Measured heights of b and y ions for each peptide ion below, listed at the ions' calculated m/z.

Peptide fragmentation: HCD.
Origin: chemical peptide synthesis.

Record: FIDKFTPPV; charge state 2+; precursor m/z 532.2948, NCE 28
```text
215.139 = 51 y2
261.160 = 13 b2
312.192 = 100 y3
376.187 = 3 b3
376.703 = 1 b6^2+
413.239 = 5 y4
425.229 = 12 b7^2+
473.755 = 3 b8^2+
504.282 = 4 b4
651.350 = 4 b5
688.403 = 2 y6
752.398 = 35 b6
803.430 = 32 y7
849.451 = 10 b7
916.514 = 4 y8
```

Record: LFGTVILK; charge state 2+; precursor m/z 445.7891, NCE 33
```text
147.113 = 12 y1
260.197 = 30 y2
261.160 = 12 b2
373.281 = 24 y3
472.349 = 9 y4
518.297 = 10 b5
573.397 = 5 y5
630.419 = 100 y6
777.487 = 51 y7
```

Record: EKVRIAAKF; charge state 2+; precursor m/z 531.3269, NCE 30
```text
166.086 = 27 y1
294.181 = 22 y2
357.213 = 5 b3
448.787 = 100 b8^2+
466.806 = 12 y8^2+
513.314 = 14 b4
626.398 = 8 b5
697.436 = 21 b6
768.473 = 77 b7
804.509 = 19 y7
896.568 = 12 b8
```

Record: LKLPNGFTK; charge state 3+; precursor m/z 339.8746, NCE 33
```text
147.113 = 93 y1
198.118 = 8 y3^2+
242.186 = 79 b2
248.160 = 100 y2
332.177 = 13 y6^2+
355.270 = 47 b3
395.229 = 22 y3
452.250 = 47 y4
452.323 = 7 b4
566.293 = 27 y5
663.346 = 80 y6
776.430 = 9 y7
```

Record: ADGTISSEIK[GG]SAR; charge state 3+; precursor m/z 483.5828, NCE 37
```text
175.119 = 23 y1
187.071 = 35 b2
244.093 = 7 b3
246.156 = 10 y2
288.167 = 3 y4^2+
333.188 = 60 y3
344.709 = 8 y5^2+
345.140 = 5 b4
452.746 = 2 y7^2+
496.262 = 3 y8^2+
575.326 = 68 y4
688.410 = 44 y5
817.453 = 26 y6
904.485 = 48 y7
991.517 = 100 y8
1104.601 = 9 y9
```

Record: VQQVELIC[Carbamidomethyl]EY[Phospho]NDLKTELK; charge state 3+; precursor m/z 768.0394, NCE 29
```text
147.113 = 21 y1
228.134 = 100 b2
260.197 = 28 y2
356.193 = 45 b3
490.287 = 31 y4
666.808 = 6 y10^2+
731.466 = 10 y6
746.823 = 70 y11^2+
803.365 = 41 y12^2+
859.907 = 36 y13^2+
924.428 = 56 y14^2+
960.536 = 9 y8
973.963 = 50 y15^2+
1037.992 = 30 y16^2+
1203.566 = 10 y9
1332.608 = 9 y10
1492.639 = 31 y11
```

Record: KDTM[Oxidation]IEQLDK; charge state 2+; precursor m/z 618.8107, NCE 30
```text
147.113 = 93 y1
244.129 = 56 b2
262.140 = 96 y2
345.177 = 10 b3
367.673 = 6 b6^2+
375.224 = 37 y3
431.702 = 6 b7^2+
492.212 = 9 b4
497.250 = 10 y8^2+
503.282 = 34 y4
545.758 = 9 b9^2+
605.296 = 26 b5
632.325 = 47 y5
734.339 = 29 b6
745.409 = 38 y6
862.398 = 41 b7
892.444 = 16 y7
975.482 = 34 b8
993.492 = 60 y8
1090.509 = 62 b9
1108.519 = 100 y9
```

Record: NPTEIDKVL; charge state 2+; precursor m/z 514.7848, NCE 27
```text
132.102 = 60 y1
212.103 = 32 b2
231.170 = 18 y2
359.265 = 15 y3
442.193 = 12 b4
449.237 = 25 b8^2+
457.763 = 100 y8^2+
474.292 = 28 y4
555.277 = 18 b5
587.376 = 38 y5
670.304 = 14 b6
716.419 = 23 y6
798.399 = 39 b7
817.467 = 24 y7
897.468 = 41 b8
```

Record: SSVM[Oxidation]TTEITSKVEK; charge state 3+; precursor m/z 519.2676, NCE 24
```text
147.113 = 5 y1
175.071 = 24 b2
274.140 = 6 b3
276.155 = 1 y2
346.203 = 4 y6^2+
375.224 = 2 y3
402.745 = 8 y7^2+
421.175 = 5 b4
467.266 = 2 y8^2+
503.319 = 1 y4
517.790 = 10 y9^2+
568.314 = 38 y10^2+
590.351 = 5 y5
591.290 = 2 b11^2+
641.832 = 100 y11^2+
691.366 = 78 y12^2+
705.345 = 1 b13^2+
734.882 = 11 y13^2+
752.313 = 3 b7
804.483 = 5 y7
933.525 = 2 y8
1034.573 = 2 y9
1135.620 = 2 y10
```

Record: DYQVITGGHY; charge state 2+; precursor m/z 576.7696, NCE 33
```text
182.081 = 16 y1
267.619 = 2 y5^2+
279.098 = 59 b2
319.140 = 52 y2
324.161 = 2 y6^2+
376.162 = 20 y3
407.156 = 97 b3
433.183 = 54 y4
437.725 = 2 y8^2+
506.225 = 26 b4
534.231 = 100 y5
647.315 = 90 y6
746.383 = 58 y7
874.442 = 13 y8
```

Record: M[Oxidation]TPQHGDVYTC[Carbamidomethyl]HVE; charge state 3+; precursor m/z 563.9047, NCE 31
```text
148.060 = 20 y1
247.129 = 15 y2
249.090 = 38 b2
323.137 = 6 y5^2+
384.188 = 26 y3
392.158 = 8 b7^2+
404.668 = 15 y6^2+
441.692 = 3 b8^2+
474.202 = 3 b4
544.218 = 30 y4
608.756 = 37 y10^2+
645.266 = 65 y5
653.763 = 9 b11^2+
672.786 = 4 y11^2+
721.312 = 100 y12^2+
771.836 = 11 y13^2+
783.309 = 9 b7
808.329 = 43 y6
882.377 = 13 b8
907.398 = 11 y7
1022.425 = 5 y8
1079.446 = 14 y9
1216.505 = 10 y10
```

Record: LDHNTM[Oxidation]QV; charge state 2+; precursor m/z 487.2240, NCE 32
```text
118.086 = 45 y1
229.118 = 87 b2
246.145 = 15 y2
364.655 = 60 b6^2+
366.177 = 40 b3
373.169 = 58 y6^2+
428.685 = 13 b7^2+
480.220 = 36 b4
581.268 = 100 b5
728.303 = 85 b6
745.330 = 16 y6
856.362 = 40 b7
```

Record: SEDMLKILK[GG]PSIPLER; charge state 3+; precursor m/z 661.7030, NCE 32
```text
175.119 = 7 y1
217.082 = 13 b2
257.653 = 4 y4^2+
332.109 = 18 b3
406.237 = 9 y7^2+
463.149 = 5 b4
514.298 = 39 y4
527.306 = 5 y8^2+
576.233 = 8 b5
627.382 = 7 y5
704.438 = 5 y11^2+
714.414 = 14 y6
760.980 = 3 y12^2+
811.467 = 100 y7
817.412 = 12 b7
826.500 = 3 y13^2+
884.013 = 7 y14^2+
930.496 = 12 b8
948.535 = 3 y15^2+
1053.605 = 7 y8
1166.689 = 7 y9
1172.634 = 3 b9
1279.773 = 3 y10
```